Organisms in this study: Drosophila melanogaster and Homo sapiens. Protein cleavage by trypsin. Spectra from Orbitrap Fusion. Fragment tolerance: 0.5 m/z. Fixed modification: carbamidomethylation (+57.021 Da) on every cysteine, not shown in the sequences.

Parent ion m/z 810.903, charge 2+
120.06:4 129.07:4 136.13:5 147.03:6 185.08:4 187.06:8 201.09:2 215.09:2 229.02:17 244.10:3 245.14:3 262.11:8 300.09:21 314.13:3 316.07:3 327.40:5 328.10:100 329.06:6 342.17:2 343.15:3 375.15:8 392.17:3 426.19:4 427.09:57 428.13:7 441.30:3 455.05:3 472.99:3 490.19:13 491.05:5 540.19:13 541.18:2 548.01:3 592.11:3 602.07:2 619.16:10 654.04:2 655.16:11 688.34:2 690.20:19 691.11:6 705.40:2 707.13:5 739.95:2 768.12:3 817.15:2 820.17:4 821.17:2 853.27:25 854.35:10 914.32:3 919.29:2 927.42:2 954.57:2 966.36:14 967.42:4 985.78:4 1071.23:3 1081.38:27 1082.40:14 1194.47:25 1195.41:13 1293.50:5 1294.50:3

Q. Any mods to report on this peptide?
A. Yes. On the peptide: acetylation on the N-terminus.

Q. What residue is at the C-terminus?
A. The residue is lysine (K).

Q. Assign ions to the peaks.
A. 147.03 (y1 +K), 262.11 (y2 +D), 375.15 (y3 +L), 490.19 (y4 +D), 619.16 (y5 +E), 690.20 (y6 +A), 853.27 (y7 +Y), 966.36 (y8 +L), 1081.38 (y9 +D), 1194.47 (y10 +L), 1293.50 (y11 +V), 229.02 (b2 +(+42.01)-AD), 328.10 (b3 +V), 427.09 (b4 +V), 540.19 (b5 +L), 655.16 (b6 +D), 129.07 (y1-H2O), 244.10 (y2-H2O), 602.07 (y5-NH3), 201.09 (a2), 300.09 (a3), 428.13 (b4 isotope), 491.05 (y4 isotope), 691.11 (y6 isotope), 854.35 (y7 isotope), 967.42 (y8 isotope), 1082.40 (y9 isotope), 1195.41 (y10 isotope), 1294.50 (y11 isotope)

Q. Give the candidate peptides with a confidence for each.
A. (+42.01)-ADVVLDLYAEDLDK
Conf.: confident
Not ruled out: none close

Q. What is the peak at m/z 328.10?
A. m/z 328.10 is due to b3, that is, the first 3 residues (ADV), charge 1+.

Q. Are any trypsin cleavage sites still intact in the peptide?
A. Missed cleavages: none.